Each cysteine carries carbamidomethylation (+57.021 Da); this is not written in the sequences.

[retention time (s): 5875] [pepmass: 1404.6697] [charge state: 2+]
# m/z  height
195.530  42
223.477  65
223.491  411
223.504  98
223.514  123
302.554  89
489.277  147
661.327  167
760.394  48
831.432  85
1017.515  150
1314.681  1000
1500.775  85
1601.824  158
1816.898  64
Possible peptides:
  DGAIEVDEYSQTSVPSIWAVGDVTNR: highly likely, 90%
PTMs: none
Molecular formula: C121H186N32O45
Calculated monoisotopic mass: 2807.3250 Da
Mass error: -0.0 ppm
Share of listed intensity explained: 70%
Bond coverage: 9 of 25
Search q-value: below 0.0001
Organism: Cajanus cajan
Stretches of unproven order: D1-Y9, S10-Q11, S13-V14, P15-I17, G21-D22, V23-R26
Assignments: 1314.68 [y12], 661.33 [y6], 1601.82 [y15], 1017.52 [y9], 489.28 [y4], 831.43 [y8], 1500.78 [y14], 1816.90 [y17], 760.39 [y7]

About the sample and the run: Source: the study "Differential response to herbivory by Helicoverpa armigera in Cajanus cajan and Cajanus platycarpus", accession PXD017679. The sample was prepared from Cajanus cajan. Sample details: material: leaf. Enzyme: trypsin. MS/MS acquired on Q Exactive HF.